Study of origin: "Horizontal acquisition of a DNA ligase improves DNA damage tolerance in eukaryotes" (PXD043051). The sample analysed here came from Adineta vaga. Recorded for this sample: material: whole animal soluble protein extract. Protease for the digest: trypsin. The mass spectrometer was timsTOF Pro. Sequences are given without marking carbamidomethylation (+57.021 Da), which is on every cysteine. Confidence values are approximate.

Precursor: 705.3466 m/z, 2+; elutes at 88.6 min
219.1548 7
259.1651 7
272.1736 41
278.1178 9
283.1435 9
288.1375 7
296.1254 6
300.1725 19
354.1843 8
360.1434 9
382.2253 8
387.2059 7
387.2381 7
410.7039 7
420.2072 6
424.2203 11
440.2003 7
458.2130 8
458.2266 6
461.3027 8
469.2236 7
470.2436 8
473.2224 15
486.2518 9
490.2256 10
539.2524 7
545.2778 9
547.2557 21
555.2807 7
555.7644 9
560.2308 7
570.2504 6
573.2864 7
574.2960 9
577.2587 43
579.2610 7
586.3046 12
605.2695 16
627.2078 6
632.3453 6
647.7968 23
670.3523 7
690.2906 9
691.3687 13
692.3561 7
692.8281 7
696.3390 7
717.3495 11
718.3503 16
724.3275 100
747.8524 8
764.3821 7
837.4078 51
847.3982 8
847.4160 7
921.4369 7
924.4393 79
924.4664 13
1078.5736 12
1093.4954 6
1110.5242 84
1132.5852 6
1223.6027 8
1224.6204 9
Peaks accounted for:
- 272.1736: a2
- 300.1725: b2
- 387.2059: int. LWS
- 486.2518: b3
- 490.2256: y4
- 547.2557: y9-17(2+)
- 555.7644: y9(2+)
- 560.2308: y5-17
- 573.2864: b4
- 577.2587: y5
- 696.3390: prec-18(2+)
- 724.3275: y6
- 837.4078: y7
- 924.4393: y8
- 1093.4954: y9-17
- 1110.5242: y9
- 1223.6027: y10
Proposed peptide: WLWSLFSQ[Deamidated]ADR (probable, 90%)
Error: +0.8 ppm; Order not shown by the fragments: Q8-R11